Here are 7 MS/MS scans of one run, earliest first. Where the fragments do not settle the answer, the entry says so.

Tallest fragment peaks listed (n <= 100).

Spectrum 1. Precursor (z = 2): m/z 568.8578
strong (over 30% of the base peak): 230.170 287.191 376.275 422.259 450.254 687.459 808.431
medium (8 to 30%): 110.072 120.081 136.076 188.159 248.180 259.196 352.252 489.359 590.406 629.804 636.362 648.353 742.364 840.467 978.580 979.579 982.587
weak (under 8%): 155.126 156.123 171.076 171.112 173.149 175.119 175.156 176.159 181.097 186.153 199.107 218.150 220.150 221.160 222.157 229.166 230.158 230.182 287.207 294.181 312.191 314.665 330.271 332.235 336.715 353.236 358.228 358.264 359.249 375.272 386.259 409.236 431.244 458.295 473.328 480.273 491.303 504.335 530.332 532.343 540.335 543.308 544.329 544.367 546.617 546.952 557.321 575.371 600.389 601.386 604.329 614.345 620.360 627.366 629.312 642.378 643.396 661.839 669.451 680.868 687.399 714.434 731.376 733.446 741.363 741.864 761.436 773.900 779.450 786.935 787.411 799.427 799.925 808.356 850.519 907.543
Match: none found

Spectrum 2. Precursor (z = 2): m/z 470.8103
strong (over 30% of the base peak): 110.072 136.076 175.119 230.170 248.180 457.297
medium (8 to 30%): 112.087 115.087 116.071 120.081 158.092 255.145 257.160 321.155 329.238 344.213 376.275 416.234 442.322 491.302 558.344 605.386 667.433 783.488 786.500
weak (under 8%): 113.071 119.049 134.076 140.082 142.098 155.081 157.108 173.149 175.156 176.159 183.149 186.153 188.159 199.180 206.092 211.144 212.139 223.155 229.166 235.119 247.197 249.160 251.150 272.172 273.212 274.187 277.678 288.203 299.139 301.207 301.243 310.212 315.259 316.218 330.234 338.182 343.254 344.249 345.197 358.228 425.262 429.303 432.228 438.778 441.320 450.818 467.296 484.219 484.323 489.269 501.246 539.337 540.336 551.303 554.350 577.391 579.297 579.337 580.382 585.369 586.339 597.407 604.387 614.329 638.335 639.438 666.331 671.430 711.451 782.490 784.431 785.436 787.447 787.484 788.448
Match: [+229.1629]-GGIPVLR
Assignment confidence: 0.55
Could also be: none close
Peak labels: R-NH3 immonium (112.087); y1-H2O (157.108); y1-NH3 (158.092); y1 (175.119); cleaved tag (230.170); y2 (288.203); int. IPV (310.212); a2 (316.218); b2 (344.213); a3 (429.303); b3 (457.297); y4-NH3 (467.296); y4 (484.323); b4 (554.350); y5-NH3 (580.382); y5 (597.407)

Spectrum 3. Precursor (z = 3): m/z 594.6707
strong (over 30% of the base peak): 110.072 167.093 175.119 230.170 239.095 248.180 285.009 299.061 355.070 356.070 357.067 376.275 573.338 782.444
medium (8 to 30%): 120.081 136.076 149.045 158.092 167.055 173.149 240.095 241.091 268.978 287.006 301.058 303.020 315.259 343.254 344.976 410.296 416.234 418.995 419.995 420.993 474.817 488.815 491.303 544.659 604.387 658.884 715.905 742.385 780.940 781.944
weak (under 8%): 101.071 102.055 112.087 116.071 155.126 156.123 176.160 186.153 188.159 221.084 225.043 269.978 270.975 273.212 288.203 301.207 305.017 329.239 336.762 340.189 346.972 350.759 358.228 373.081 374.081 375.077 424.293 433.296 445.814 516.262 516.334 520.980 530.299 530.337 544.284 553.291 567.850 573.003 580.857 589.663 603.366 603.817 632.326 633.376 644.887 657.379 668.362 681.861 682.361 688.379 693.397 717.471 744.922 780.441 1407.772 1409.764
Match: [+229.1629]-IK[+229.1629]FEM[+15.9949]EQNLR
Assignment confidence: 0.70
Could also be: none close
Peak labels: Q immonium (101.071); E immonium (102.055); R-NH3 immonium (112.087); F immonium (120.081); y1-NH3 (158.092); y1 (175.119); cleaved tag (230.170); y2 (288.203); a1 (315.259); b1 (343.254); b2²⁺ (350.759); b3²⁺ (424.293); b4²⁺ (488.815); y4 (530.299); p-CH4SO³⁺ (573.338); y6-CH4SO (742.385)

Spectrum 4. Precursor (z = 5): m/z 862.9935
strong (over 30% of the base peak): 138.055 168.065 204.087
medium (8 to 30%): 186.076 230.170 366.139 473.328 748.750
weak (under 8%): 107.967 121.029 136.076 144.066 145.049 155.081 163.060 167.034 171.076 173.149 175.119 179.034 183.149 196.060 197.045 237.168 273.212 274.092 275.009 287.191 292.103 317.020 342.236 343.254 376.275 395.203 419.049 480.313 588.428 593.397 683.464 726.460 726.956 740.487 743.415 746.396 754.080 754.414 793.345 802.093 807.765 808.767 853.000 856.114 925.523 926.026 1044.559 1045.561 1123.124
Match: unidentified

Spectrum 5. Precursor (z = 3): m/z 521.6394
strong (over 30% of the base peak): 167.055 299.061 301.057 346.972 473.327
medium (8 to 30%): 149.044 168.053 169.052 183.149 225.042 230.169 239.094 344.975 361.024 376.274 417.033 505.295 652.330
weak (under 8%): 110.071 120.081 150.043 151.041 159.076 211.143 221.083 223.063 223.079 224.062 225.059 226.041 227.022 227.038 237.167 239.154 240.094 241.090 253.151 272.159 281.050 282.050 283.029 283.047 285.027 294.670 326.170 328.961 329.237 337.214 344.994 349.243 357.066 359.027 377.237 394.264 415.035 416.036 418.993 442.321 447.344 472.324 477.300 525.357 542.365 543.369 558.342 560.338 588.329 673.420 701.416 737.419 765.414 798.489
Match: [+229.1629]-FQM[+15.9949]IPLDPK[+229.1629]
Assignment confidence: 0.90
Could also be: none close
Matched intensity: 18%
Peak labels: F immonium (120.081); cleaved tag (230.169); y2²⁺ (237.167); a1 (349.243); y1 (376.274); b1 (377.237); y2 (473.327); a2 (477.300); b2 (505.295); b3-CH4SO (588.329); b3 (652.330); b4-CH4SO (701.416); a4 (737.419); b4 (765.414); y5 (798.489)

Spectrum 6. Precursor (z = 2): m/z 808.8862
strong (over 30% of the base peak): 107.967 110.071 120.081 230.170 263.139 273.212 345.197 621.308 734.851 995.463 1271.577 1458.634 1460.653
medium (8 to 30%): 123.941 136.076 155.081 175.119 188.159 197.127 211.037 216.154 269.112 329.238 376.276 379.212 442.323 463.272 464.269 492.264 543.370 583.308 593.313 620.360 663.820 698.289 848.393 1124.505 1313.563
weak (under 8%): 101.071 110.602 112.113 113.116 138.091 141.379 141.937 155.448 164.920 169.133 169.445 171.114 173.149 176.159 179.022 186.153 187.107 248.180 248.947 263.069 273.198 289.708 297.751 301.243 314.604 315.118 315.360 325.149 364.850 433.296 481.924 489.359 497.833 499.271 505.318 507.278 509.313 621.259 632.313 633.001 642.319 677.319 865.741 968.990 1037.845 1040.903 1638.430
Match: no confident match

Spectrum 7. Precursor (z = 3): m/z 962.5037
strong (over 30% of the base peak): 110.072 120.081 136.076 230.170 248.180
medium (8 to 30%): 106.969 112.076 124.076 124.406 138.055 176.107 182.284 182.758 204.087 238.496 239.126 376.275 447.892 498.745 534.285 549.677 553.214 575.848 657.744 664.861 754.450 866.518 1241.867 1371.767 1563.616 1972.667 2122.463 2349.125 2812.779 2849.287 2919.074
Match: none found

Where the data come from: The sample was obtained from Homo sapiens. Sample details: run type: fraction series; material: corneal stroma tissue (surgical lenticule); clinical group: myopia; tmt channels: low myopia (3 pools) and high myopia (3 pools); fraction: fraction 11. The digest was prepared with trypsin. Acquisition: HCD on Q Exactive.